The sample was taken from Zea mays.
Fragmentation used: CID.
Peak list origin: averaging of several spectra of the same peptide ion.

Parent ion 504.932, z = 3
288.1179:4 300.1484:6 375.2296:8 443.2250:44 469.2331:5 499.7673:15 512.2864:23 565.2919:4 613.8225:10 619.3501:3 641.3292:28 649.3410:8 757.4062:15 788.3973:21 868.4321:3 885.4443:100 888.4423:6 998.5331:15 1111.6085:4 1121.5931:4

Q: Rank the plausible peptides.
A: NTADILPFEHVTR (high)

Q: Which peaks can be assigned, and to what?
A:
* 288.1179 = internal-TAD
* 300.1484 = internal-ADI
* 375.2296 = y3
* 443.2250 = y7^2
* 499.7673 = y8^2
* 512.2864 = y4
* 613.8225 = y10^2
* 641.3292 = y5
* 649.3410 = y11^2
* 788.3973 = y6
* 885.4443 = y7
* 998.5331 = y8
* 1111.6085 = y9

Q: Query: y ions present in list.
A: y3, y4, y5, y6, y7, y8, y9, y10 and y11.

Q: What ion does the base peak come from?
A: The ion at m/z 885.4443 is y7, corresponding to the last 7 residues (PFEHVTR), charge 1+.

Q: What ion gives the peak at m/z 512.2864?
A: Identity of m/z 512.2864: y4 - the last 4 residues (HVTR), charge 1+.